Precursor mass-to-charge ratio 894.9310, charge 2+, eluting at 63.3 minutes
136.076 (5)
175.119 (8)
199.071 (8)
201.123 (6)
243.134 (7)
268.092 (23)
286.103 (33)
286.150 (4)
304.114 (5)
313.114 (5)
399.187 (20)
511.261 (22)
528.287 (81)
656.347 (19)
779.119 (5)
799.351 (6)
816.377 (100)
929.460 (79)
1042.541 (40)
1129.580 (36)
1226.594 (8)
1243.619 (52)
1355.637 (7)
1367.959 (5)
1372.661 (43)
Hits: {"DTSLENSLIC[+57.0215]QPQQR": "99%"}
Modifications: carbamidomethylation on C10
Elemental formula: C72H121N23O28S
Calculated mass: 1787.8472 Da
Error: +0.1 ppm
Explained intensity: 93%
Backbone bonds with an ion: 10 of 14
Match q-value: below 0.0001
Precursor neutral mass: 1787.847 Da
Stretches of unproven order: D1-S3, P12-Q14
Interpreted peaks: y1 (175.119), b2-H2O (199.071), int. SL (201.123), int. LE (243.134), b3-H2O (286.103), y2-NH3 (286.150), b3 (304.114), b4-H2O (399.187), y4-NH3 (511.261), y4 (528.287), y5 (656.347), y6-NH3 (799.351), y6 (816.377), y7 (929.460), y8 (1042.541), y9 (1129.580), y10-NH3 (1226.594), y10 (1243.619), y11-NH3 (1355.637), y11 (1372.661)

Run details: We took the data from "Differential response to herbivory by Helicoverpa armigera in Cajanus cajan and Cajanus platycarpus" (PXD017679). The sample derives from Cajanus cajan. Experimental condition: material: leaf. Proteins were digested with trypsin. Instrument | Q Exactive HF.